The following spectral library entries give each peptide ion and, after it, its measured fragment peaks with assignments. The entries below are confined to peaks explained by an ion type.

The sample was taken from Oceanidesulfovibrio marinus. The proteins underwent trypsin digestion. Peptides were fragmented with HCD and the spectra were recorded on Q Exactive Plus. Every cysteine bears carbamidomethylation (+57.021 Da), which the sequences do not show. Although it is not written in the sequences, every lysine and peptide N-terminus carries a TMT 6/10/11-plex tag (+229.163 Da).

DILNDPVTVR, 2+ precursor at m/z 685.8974
158.0923 6 y1-NH3
175.1189 42 y1
230.1701 34 tag ion
345.1969 18 b1
458.2795 10 b2
676.8889 7 precursor-H2O 2+
800.4343 100 b5
913.5122 6 y8
Match probability: 98%